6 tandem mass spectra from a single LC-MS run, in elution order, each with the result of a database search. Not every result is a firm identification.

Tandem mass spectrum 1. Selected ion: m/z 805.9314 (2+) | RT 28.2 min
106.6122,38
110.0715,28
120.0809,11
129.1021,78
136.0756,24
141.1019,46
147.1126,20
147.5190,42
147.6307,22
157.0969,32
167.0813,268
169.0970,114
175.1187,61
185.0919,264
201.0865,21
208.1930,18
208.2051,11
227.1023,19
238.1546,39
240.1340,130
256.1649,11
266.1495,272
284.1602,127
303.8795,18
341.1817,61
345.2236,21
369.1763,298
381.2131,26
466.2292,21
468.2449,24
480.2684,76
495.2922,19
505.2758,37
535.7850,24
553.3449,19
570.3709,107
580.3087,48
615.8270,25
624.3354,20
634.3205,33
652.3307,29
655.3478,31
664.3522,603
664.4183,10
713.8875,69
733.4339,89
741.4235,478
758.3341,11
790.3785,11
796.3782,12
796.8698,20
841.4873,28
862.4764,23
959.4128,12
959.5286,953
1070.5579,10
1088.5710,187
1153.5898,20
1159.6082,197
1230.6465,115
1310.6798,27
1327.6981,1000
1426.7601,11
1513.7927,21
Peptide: PSVPAAEPEYPKGIR
Confidence in the match: very strong
Precursor mass error: +1.1 ppm; Intensity explained: 84%; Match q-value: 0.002; From protein: Adenylate kinase 2, mitochondrial (AK2, P54819); Residues: 3-17; Order taken from the database: P11-K12, G13-I14
Interpreted peaks: 175.1187 -> y1; 345.2236 -> y3; 570.3709 -> y5; 733.4339 -> y6; 862.4764 -> y7; 959.5286 -> y8; 480.2684 -> y8++; 1088.5710 -> y9; 1159.6082 -> y10; 580.3087 -> y10++; 1230.6465 -> y11; 615.8270 -> y11++; 1327.6981 -> y12; 664.3522 -> y12++; 1426.7601 -> y13; 713.8875 -> y13++; 1513.7927 -> y14; 185.0919 -> b2; 284.1602 -> b3; 381.2131 -> b4; 652.3307 -> b7; 553.3449 -> y5-NH3; 1070.5579 -> y9-H2O; 535.7850 -> y9-H2O++; 1310.6798 -> y12-NH3; 655.3478 -> y12-H2O++; 167.0813 -> b2-H2O; 266.1495 -> b3-H2O; 505.2758 -> b6-H2O; 634.3205 -> b7-H2O; 157.0969 -> a2; 256.1649 -> a3; 624.3354 -> a7; 141.1019 -> internal PA-CO; 169.0970 -> internal PA; 201.0865 -> internal AE; 227.1023 -> internal EP; 240.1340 -> internal PAA; 369.1763 -> internal PAAE; 466.2292 -> internal PAAEP; 136.0756 -> imm. Y

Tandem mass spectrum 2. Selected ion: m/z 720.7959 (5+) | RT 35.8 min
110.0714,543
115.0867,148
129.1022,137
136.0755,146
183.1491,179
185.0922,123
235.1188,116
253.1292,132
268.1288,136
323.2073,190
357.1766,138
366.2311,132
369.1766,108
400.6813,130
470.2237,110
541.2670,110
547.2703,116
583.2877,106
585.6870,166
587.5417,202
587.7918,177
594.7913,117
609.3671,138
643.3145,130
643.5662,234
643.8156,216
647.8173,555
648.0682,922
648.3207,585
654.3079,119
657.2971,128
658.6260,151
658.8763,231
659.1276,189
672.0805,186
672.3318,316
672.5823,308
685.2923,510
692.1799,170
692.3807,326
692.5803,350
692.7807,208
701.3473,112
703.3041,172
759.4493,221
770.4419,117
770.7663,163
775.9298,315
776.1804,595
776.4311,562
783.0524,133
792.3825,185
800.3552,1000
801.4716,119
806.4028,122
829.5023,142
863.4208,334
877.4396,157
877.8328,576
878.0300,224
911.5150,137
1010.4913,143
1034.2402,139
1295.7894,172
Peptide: AAPSTAPAEATPPKPGEAEAPPKHPGVLKVEAILEK picked at isotope +1
Confidence in the match: moderate
Interpreted peaks: 801.4716 -> y7; 1295.7894 -> y12; 829.5023 -> y15++; 878.0300 -> y16++; 585.6870 -> y16+++; 609.3671 -> y17+++; 877.8328 -> y25+++; 911.5150 -> y26+++; 1034.2402 -> y30+++; 692.1799 -> y34^5; 129.1022 -> y1-H2O; 115.0867 -> a2; 110.0714 -> imm. H; 692.3807 -> y34^5 isotope; 692.5803 -> y34^5 2nd isotope; 692.7807 -> y34^5 3rd isotope

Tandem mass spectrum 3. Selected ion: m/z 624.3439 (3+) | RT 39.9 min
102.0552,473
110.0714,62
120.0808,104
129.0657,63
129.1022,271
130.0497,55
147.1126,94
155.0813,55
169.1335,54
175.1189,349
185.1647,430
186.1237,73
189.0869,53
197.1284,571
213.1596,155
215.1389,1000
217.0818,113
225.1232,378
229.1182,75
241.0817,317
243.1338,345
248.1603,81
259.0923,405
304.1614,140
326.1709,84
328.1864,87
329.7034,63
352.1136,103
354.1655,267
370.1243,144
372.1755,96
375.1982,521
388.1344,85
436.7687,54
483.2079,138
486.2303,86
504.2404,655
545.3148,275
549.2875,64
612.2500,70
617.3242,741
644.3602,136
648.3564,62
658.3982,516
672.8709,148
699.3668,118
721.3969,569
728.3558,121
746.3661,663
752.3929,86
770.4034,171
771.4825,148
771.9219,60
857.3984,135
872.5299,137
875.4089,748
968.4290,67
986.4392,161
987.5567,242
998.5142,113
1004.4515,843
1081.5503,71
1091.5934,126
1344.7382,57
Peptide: VLDTPGPVSDLKVSDVTK picked at isotope +1
Confidence in the match: strong
Intensity explained: 16%; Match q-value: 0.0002; From protein: Titin (TTN, Q8WZ42); Residues: 19622-19639; Order taken from the database: V1-L2, P7-V8, S9-K12, S14-V16
Interpreted peaks: 147.1126 -> y1; 248.1603 -> y2; 549.2875 -> y5; 648.3564 -> y6; 1091.5934 -> y10; 644.3602 -> y12++; 1344.7382 -> y13; 672.8709 -> y13++; 721.3969 -> y14++; 771.9219 -> y15++; 213.1596 -> b2; 328.1864 -> b3; 129.1022 -> y1-H2O; 185.1647 -> a2

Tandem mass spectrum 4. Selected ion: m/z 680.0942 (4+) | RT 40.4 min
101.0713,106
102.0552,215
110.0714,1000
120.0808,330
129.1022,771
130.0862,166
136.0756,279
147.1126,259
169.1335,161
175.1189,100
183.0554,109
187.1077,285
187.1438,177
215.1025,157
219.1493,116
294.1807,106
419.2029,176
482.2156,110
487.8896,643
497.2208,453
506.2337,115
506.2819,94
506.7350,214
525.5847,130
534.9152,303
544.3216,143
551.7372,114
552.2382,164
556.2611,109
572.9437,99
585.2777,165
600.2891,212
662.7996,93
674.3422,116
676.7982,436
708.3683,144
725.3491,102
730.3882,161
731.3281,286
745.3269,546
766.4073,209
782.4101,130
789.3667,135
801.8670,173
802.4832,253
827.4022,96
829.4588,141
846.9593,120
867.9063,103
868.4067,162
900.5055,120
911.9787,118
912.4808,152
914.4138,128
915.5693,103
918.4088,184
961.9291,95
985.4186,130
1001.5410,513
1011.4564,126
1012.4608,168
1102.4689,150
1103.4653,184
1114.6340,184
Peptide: RFDHMQQHSGQHLITAVADHLFK picked at isotope +1
Confidence in the match: very strong
Intensity explained: 46%; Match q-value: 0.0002; From protein: Alanyl-tRNA editing protein Aarsd1 (AARSD1, Q9BTE6); Residues: 102-124; Order taken from the database: R1-D3, M5-Q11, T15-A16, A18-D19, H20-L21
Interpreted peaks: 147.1126 -> y1; 294.1807 -> y2; 544.3216 -> y4; 730.3882 -> y6; 829.4588 -> y7; 1001.5410 -> y9; 1114.6340 -> y10; 419.2029 -> b3; 556.2611 -> b4; 676.7982 -> b11++; 745.3269 -> b12++; 497.2208 -> b12+++; 801.8670 -> b13++; 534.9152 -> b13+++; 129.1022 -> y1-H2O; 130.0862 -> y1-NH3; 101.0713 -> imm. Q; 110.0714 -> imm. H; 120.0808 -> imm. F

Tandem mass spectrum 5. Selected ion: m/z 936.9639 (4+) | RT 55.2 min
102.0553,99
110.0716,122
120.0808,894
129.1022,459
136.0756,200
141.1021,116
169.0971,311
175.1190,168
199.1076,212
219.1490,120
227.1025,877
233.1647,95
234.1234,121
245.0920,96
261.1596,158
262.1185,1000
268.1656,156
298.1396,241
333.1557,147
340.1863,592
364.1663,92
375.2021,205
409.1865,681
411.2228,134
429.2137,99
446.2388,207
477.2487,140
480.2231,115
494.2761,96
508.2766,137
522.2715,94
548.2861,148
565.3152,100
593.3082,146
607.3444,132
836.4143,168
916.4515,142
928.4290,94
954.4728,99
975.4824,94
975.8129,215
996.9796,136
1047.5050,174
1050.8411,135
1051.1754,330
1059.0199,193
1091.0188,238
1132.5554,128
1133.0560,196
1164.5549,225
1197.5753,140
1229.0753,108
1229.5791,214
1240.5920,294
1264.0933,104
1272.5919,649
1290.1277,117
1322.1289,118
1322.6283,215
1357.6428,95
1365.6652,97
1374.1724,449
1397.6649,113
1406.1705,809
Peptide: FNFLAPELPAVSEFSTSETM(ox)GHSADRLAAAFAVSR picked at isotope +2
Confidence in the match: strong
Intensity explained: 84%; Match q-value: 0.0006; From protein: Trifunctional enzyme subunit beta, mitochondrial (HADHB, P55084); Residues: 204-238; Order taken from the database: F1-N2, P6-E7, S17-S34
Interpreted peaks: 175.1190 -> y1; 996.9796 -> y19++; 1047.5050 -> y20++; 1091.0188 -> y21++; 1164.5549 -> y22++; 1229.0753 -> y23++; 1272.5919 -> y24++; 1322.1289 -> y25++; 1357.6428 -> y26++; 1406.1705 -> y27++; 975.4824 -> y28+++; 1050.8411 -> y30+++; 262.1185 -> b2; 409.1865 -> b3; 522.2715 -> b4; 593.3082 -> b5; 1059.0199 -> y21-CH4SO++; 1132.5554 -> y22-CH4SO++; 1240.5920 -> y24-CH4SO++; 1290.1277 -> y25-CH4SO++; 1374.1724 -> y27-CH4SO++; 1397.6649 -> y27-NH3++; 245.0920 -> b2-NH3; 234.1234 -> a2; 494.2761 -> a4; 565.3152 -> a5; 141.1021 -> internal AP-CO; 169.0971 -> internal AP; 199.1076 -> internal PE-CO; 227.1025 -> internal PE; 233.1647 -> internal FL-CO; 261.1596 -> internal FL; 268.1656 -> internal PAV; 298.1396 -> internal APE; 340.1863 -> internal PEL; 375.2021 -> internal NFL; 411.2228 -> internal LAPE; 446.2388 -> internal NFLA; 508.2766 -> internal PELPA; 607.3444 -> internal PELPAV; 102.0553 -> imm. E; 110.0716 -> imm. H; 120.0808 -> imm. F; 975.8129 -> y28+++ isotope; 1051.1754 -> y30+++ isotope; 1133.0560 -> y22-CH4SO++ isotope; 1229.5791 -> y23++ isotope; 1322.6283 -> y25++ isotope

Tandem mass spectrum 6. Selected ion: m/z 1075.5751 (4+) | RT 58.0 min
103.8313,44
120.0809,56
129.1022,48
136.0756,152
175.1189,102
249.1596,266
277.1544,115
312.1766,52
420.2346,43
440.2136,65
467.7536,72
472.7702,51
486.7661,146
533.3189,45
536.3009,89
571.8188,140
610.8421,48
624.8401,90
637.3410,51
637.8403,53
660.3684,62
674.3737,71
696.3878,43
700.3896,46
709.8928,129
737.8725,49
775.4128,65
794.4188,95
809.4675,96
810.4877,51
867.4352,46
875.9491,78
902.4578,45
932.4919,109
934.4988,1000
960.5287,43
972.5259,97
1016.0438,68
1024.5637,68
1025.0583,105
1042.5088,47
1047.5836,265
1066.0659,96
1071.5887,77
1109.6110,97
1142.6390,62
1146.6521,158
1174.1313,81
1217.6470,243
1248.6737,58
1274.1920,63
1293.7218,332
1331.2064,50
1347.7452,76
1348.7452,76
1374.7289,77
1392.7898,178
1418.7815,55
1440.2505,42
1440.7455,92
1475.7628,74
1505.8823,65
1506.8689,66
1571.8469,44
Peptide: YLPGHKLPENVVAMSNLSEAVQDADLLVFVIPHQFIHR picked at isotope +2
Confidence in the match: very strong
Intensity explained: 78%; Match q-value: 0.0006; From protein: Glycerol-3-phosphate dehydrogenase 1-like protein (GPD1L, Q8N335); Residues: 65-102; Order taken from the database: Y1-L2, P3-K6, P8-V11, A20-V21, D23-L26, P32-H33, Q34-I36
Interpreted peaks: 175.1189 -> y1; 312.1766 -> y2; 700.3896 -> y5; 934.4988 -> y7; 467.7536 -> y7++; 1047.5836 -> y8; 1146.6521 -> y9; 1293.7218 -> y10; 1392.7898 -> y11; 1505.8823 -> y12; 960.5287 -> y16++; 1024.5637 -> y17++; 1109.6110 -> y19++; 1174.1313 -> y20++; 1217.6470 -> y21++; 1274.1920 -> y22++; 1331.2064 -> y23++; 1374.7289 -> y24++; 1440.2505 -> y25++; 1475.7628 -> y26++; 277.1544 -> b2; 696.3878 -> b6; 809.4675 -> b7; 1248.6737 -> b11; 624.8401 -> b11++; 1347.7452 -> b12; 674.3737 -> b12++; 1418.7815 -> b13; 709.8928 -> b13++; 775.4128 -> b14++; 875.9491 -> b16++; 932.4919 -> b17++; 1016.0438 -> y17-NH3++; 867.4352 -> b16-NH3++; 249.1596 -> a2; 420.2346 -> internal PGHK; 440.2136 -> internal PENV; 533.3189 -> internal PGHKL; 120.0809 -> imm. F; 136.0756 -> imm. Y; 1025.0583 -> y17++ isotope; 1348.7452 -> b12 isotope; 1440.7455 -> y25++ isotope

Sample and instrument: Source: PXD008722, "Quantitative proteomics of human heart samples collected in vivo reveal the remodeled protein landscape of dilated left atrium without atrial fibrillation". The sample under study is from Homo sapiens. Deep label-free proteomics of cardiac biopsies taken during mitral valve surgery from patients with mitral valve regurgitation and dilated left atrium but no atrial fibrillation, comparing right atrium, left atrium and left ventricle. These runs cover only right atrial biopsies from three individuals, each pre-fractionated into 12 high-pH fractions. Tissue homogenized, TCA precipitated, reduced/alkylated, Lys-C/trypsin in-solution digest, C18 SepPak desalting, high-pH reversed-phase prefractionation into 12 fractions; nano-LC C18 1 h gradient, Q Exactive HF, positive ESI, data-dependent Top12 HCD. Conditions of this sample: material: right atrium biopsy; clinical group: mitral valve regurgitation; fraction: 5. The peptides come from proteins digested with trypsin. Fragmentation type: HCD.